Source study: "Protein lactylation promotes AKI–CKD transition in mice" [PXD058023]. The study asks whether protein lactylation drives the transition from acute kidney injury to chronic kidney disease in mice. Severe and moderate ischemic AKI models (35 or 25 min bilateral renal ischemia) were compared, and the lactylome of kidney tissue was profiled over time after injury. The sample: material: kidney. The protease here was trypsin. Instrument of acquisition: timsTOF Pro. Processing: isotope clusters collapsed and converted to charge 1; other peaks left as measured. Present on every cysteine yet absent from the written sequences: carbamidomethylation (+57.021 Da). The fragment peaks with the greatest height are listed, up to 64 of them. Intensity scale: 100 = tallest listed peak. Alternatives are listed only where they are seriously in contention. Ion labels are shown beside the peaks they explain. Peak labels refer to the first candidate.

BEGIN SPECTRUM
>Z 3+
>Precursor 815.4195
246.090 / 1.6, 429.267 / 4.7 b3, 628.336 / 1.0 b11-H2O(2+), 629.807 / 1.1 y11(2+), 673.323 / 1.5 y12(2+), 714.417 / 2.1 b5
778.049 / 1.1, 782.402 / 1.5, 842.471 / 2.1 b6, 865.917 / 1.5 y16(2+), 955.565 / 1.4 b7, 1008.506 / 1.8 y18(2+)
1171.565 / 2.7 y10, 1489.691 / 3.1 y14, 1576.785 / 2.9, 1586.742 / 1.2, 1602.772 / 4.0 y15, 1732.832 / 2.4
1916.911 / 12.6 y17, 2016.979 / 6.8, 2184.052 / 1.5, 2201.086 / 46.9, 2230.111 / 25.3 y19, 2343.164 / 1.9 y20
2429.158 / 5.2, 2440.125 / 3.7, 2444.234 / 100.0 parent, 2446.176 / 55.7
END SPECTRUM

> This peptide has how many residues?
Peptide length = 21 residues.

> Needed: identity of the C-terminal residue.
Lysine [K].

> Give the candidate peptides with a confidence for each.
{"TIK[hydroxyisobutyryl]VWQLGSSSPNFTLEGHEK": "90%"}